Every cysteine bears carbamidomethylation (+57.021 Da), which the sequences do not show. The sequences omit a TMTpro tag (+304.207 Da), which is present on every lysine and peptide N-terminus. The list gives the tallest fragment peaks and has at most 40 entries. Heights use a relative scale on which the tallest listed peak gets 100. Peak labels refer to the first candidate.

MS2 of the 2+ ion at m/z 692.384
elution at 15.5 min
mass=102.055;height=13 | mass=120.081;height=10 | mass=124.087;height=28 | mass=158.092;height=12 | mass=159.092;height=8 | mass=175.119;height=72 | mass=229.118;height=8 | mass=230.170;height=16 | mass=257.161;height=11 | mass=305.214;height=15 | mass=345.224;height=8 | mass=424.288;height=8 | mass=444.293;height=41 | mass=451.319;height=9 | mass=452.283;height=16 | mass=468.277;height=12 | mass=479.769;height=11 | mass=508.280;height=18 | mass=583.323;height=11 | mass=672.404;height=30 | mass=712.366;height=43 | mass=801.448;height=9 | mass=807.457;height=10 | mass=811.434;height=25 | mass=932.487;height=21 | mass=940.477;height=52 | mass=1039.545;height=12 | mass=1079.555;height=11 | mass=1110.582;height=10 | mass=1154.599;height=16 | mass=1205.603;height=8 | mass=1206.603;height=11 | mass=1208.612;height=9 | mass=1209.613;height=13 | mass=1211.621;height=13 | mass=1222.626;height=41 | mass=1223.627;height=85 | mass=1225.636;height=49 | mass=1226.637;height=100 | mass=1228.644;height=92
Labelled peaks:
- y1, 175.119
- b5, 940.477
- b3, 712.366
- y4, 444.293
- y6, 672.404
- b4, 811.434
- y8, 932.487
- b1, 452.283
- intact tag, 305.214
- immonium E, 102.055
- y1-NH3, 158.092
- b6, 1039.545
- y2-NH3, 257.161
- b2, 583.323
- b7, 1110.582
- immonium F, 120.081
- y7, 801.448
- a1, 424.288
- y3, 345.224
Candidate: FMEVEVAVR
Reliability: confident, 99%
Cleavages seen: 8 of 8; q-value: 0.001; Measured neutral mass: 1382.753 Da

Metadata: Sample from Mus musculus. Conditions of this sample: material: hematopoietic progenitor cells; extract: total proteome; mixed genotypes: Csnk1a1 wild type, heterozygous floxed, haploinsufficient, E98V mutant; fraction: 28. Peptides were generated by digestion with trypsin. Acquisition: HCD on Orbitrap Exploris 480.